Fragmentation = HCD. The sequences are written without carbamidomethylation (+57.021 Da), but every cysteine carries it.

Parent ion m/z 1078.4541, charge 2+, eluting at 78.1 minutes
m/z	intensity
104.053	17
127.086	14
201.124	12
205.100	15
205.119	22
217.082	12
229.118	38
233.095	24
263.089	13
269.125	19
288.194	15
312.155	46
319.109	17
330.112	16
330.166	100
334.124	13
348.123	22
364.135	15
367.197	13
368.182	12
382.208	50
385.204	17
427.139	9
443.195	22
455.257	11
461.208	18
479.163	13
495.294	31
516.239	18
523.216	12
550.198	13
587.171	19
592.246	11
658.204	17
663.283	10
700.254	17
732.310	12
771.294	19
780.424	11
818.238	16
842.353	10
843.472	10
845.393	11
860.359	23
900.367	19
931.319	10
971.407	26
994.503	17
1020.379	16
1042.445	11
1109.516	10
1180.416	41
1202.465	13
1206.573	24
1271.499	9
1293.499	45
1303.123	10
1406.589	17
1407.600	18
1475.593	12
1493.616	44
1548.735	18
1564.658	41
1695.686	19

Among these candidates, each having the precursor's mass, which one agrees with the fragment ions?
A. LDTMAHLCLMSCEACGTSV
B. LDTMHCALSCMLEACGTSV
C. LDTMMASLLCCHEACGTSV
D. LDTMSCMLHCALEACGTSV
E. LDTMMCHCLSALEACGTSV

Answer C: LDTMMASLLCCHEACGTSV. Totals of matched b and y ions: 6 for A, 6 for B, 15 for C, 6 for D and 8 for E.

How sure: 99%
Ion assignments:
205.119  y2
523.216  y5
860.359  y8
1020.379  y9
1180.416  y10
1293.499  y11
1406.589  y12
1493.616  y13
1564.658  y14
1695.686  y15
229.118  b2
330.166  b3
461.208  b4
592.246  b5
663.283  b6
842.353  y8-H2O
1475.593  y13-H2O
312.155  b3-H2O
443.195  b4-H2O
732.310  b7-H2O
845.393  b8-H2O
201.124  a2
205.100  int. TM-CO
217.082  int. DT
233.095  int. TM
263.089  int. MM
319.109  int. CGT
330.112  int. DTM-H2O
334.124  int. MMA
348.123  int. DTM
364.135  int. TMM
427.139  int. CHE
479.163  int. DTMM
587.171  int. CCHE
104.053  M immonium
1407.600  y12+i